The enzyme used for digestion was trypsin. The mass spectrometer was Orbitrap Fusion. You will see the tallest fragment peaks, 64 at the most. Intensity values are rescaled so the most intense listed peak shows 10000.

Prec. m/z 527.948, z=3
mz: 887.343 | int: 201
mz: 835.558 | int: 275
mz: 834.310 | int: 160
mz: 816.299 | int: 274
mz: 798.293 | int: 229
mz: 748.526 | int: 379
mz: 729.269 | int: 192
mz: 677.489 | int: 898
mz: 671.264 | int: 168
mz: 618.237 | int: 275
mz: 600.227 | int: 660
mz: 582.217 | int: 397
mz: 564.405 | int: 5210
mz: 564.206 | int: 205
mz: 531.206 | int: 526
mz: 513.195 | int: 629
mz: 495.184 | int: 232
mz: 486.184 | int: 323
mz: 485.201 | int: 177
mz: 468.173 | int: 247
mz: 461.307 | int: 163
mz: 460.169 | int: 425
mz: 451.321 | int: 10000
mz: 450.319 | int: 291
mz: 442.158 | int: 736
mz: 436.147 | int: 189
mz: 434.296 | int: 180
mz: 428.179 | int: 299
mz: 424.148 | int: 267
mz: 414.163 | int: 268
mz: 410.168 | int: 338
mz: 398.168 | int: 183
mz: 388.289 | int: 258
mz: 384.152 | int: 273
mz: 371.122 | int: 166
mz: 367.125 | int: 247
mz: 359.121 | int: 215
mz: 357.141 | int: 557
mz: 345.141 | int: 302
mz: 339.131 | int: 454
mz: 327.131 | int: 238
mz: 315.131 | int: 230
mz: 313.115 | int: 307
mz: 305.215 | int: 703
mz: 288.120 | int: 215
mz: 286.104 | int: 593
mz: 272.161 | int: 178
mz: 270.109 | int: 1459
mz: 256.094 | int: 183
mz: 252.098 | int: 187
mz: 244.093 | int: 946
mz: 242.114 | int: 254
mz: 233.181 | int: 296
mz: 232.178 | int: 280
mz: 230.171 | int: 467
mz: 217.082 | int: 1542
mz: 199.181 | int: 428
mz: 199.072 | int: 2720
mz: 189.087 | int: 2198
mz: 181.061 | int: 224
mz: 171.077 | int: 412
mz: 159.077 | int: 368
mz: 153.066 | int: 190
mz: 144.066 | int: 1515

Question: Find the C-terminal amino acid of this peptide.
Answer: The residue is lysine (K).

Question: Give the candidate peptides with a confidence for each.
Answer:
* DTAGDASESALLK[TMTpro]: 0.99

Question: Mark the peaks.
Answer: y1+ = 451.321; y2+ = 564.405; y3+ = 677.489; y4+ = 748.526; y5+ = 835.558; b2+ = 217.082; b3+ = 288.120; b4+ = 345.141; b5+ = 460.169; b6+ = 531.206; b7+ = 618.237; b9+ = 834.310; y1-NH3+ = 434.296; b2-H2O+ = 199.072; b3-H2O+ = 270.109; b4-H2O+ = 327.131; b5-H2O+ = 442.158; b6-H2O+ = 513.195; b7-H2O+ = 600.227; b8-H2O+ = 729.269; b9-H2O+ = 816.299; b10-H2O+ = 887.343; a2+ = 189.087; int. AS = 159.077; int. AGD = 244.093; int. SAL = 272.161; int. AGDA = 315.131; tag ion = 305.215

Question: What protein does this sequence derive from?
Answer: Sodium/potassium-transporting ATPase subunit alpha-2 (Atp1a2, Q6PIE5), residues 444 to 456.

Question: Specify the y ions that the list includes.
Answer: y1, y2, y3, y4 and y5.

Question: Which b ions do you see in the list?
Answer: b2, b3, b4, b5, b6, b7 and b9.